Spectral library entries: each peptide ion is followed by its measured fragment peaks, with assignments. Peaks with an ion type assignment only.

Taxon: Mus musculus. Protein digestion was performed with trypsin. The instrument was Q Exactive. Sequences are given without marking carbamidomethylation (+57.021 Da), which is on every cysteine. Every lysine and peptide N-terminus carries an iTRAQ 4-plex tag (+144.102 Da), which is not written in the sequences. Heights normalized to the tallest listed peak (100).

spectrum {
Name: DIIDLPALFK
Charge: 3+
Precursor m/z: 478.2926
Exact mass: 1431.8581
#         m/z       Rel. Int. label
1         120.081   25        imm F
2         141.102   12        int(PA-CO)
3         145.108   38        cleaved tag
4         169.097   11        int(PA)
5         260.136   20        b1
6         291.215   52        y1
7         303.194   7         y4-NH3++
8         345.226   10        a2
9         373.220   23        b2
10        438.282   56        y2
11        458.308   6         a3
12        486.304   13        b3
13        551.367   21        y3
14        601.332   100       b4
15        622.405   24        y4
16        714.415   21        b5
17        719.459   6         y5
}
Match confidence: confident

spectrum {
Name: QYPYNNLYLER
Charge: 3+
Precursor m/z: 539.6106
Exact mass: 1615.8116
#         m/z       Rel. Int. label
1         136.076   45        imm Y
2         145.108   34        cleaved tag
3         158.092   17        y1-NH3
4         175.119   97        y1
5         273.168   27        b1
6         287.135   11        y2-NH3
7         304.161   15        y2
8         400.219   6         y3-NH3
9         417.245   52        y3
10        436.231   94        b2
11        563.282   7         y4-NH3
12        580.309   100       y4
13        668.354   8         a4
14        693.394   19        y5
15        696.348   23        b4
16        790.410   7         y6-NH3
17        807.436   11        y6
18        810.392   21        b5
19        904.452   12        y7-NH3
20        907.408   7         b6-NH3
21        921.478   8         y7
22        924.434   18        b6
}
Match confidence: confident

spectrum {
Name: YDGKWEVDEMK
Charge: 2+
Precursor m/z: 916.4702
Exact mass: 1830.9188
#         m/z       Rel. Int. label
1         136.075   15        imm Y
2         145.108   35        cleaved tag
3         291.215   100       y1
4         308.173   14        b1
5         330.226   27        int(GK)
6         422.255   83        y2
7         423.199   25        b2
8         445.251   7         int(DGK)
9         516.304   10        int(GKW)
10        533.287   39        y3-H2O
11        551.297   57        y3
12        641.321   17        b8++
13        645.348   24        int(GKWE)
14        666.325   33        y4
15        705.371   27        y9++
16        724.424   32        a4
17        752.418   62        b4
18        765.394   33        y5
19        910.502   17        a5
20        938.496   21        b5
21        1067.541  47        b6
22        1080.517  22        y7
23        1166.608  16        b7
24        1281.632  37        b8
25        1409.729  9         y9
26        1410.682  9         b9
}
Match confidence: confident

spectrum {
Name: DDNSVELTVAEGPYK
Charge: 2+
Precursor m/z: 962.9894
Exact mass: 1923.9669
#         m/z       Rel. Int. label
1         145.109   17        cleaved tag
2         155.081   5         int(GP)
3         201.123   4         int(TV)
4         260.136   25        b1
5         274.187   24        y1-NH3
6         284.124   6         int(EGP)
7         291.215   78        y1
8         301.150   4         int(NSV)
9         375.163   47        b2
10        454.279   18        y2
11        461.211   7         a3
12        472.180   7         b3-NH3
13        489.206   42        b3
14        548.245   23        a4
15        551.331   51        y3
16        558.228   56        b4-H2O
17        576.238   57        b4
18        608.353   100       y4
19        647.311   13        a5
20        657.297   27        b5-H2O
21        675.308   18        b5
22        719.387   15        y5-H2O
23        737.397   23        y5
24        776.353   5         a6
25        786.337   5         b6-H2O
26        787.326   7         b6-NH3
27        804.350   46        b6
28        808.433   31        y6
29        900.410   4         b7-NH3
30        907.499   14        y7
31        917.432   13        b7
32        1000.472  13        b8-H2O
33        1008.550  12        y8
34        1121.633  4         y9
35        1250.675  5         y10
}
Match confidence: confident

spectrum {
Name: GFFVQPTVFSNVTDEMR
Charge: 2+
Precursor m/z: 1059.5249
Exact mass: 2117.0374
#         m/z       Rel. Int. label
1         120.081   18        imm F
2         145.108   16        cleaved tag
3         158.092   10        y1-NH3
4         173.128   6         int(TV-CO)
5         174.135   12        a1
6         175.119   31        y1
7         201.123   4         int(TV)
8         202.130   33        b1
9         226.118   7         int(QP)
10        280.166   4         int(PTV-H2O)
11        298.175   5         int(PTV)
12        306.159   22        y2
13        321.204   31        a2
14        349.199   56        b2
15        435.202   31        y3
16        448.219   5         int(VFSN)
17        468.273   73        a3
18        496.268   100       b3
19        567.339   17        a4
20        595.335   34        b4
21        723.395   11        b5
22        951.414   4         y8
23        1098.497  6         y9
24        1197.547  4         y10
25        1395.657  36        y12
26        1506.687  9         y13-NH3
}
Match confidence: confident

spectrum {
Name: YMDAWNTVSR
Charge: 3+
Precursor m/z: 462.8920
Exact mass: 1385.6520
#         m/z       Rel. Int. label
1         136.076   68        imm Y
2         145.108   69        cleaved tag
3         158.092   15        y1-NH3
4         159.092   100       imm W
5         175.119   53        y1
6         245.124   16        y2-NH3
7         262.151   25        y2
8         308.173   17        b1
9         361.219   19        y3
10        554.240   89        b3
11        558.299   13        y5-H2O
12        559.282   18        y5-NH3
13        576.309   29        y5
14        625.278   27        b4
}
Match confidence: confident